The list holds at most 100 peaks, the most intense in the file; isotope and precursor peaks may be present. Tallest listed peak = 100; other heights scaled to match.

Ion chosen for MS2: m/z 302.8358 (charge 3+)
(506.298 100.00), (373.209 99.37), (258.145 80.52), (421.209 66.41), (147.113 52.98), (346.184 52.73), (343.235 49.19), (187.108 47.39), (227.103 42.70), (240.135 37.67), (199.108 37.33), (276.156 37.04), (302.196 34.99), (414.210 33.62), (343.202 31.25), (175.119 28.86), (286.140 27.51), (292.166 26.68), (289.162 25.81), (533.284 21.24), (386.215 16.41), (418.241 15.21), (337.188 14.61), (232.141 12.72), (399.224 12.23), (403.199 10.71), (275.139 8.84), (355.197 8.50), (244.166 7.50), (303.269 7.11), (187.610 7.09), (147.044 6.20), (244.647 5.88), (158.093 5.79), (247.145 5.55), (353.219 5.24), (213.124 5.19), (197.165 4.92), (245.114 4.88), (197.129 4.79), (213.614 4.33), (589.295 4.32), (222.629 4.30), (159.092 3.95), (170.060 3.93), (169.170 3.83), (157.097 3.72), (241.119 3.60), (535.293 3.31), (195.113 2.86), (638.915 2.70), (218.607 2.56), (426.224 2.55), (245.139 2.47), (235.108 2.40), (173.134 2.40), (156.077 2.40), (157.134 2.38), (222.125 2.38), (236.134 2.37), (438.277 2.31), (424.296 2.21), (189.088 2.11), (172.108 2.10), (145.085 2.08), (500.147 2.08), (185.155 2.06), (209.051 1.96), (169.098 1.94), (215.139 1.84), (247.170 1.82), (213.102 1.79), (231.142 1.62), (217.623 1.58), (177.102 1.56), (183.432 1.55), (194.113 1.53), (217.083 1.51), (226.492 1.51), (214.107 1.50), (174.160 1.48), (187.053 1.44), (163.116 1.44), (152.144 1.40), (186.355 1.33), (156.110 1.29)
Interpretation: YKELPEK
Confidence in the match: 0.90
PTMs: none | Precursor mass error: -0.3 ppm | Bond coverage: 5 of 6 | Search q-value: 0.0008 | Protein: Nucleolar transcription factor 1 (Ubtf, P25976) | Species: Mus musculus | Observed mass: 905.486 Da | Order taken from the database: Y1-K2
Assigned peaks: 147.113 y1 | 187.108 y3^2+ | 187.610 y3^2+ isotope | 258.145 y2-18 | 275.139 b2-17 | 276.156 y2 | 292.166 b2 | 355.197 y3-18 | 373.209 y3 | 403.199 b3-18 | 421.209 b3

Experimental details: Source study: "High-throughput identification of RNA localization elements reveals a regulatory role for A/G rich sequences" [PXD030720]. Source species: Mus musculus. Experimental condition: material: RNA pull-down eluate from differentiated neuronal cell lysate; extract: desthiobiotinylated RNA affinity purification. Protein digestion was performed with trypsin. The data come from Q Exactive HF. Where isotope peaks gave a fragment's charge, it was converted to its singly charged m/z.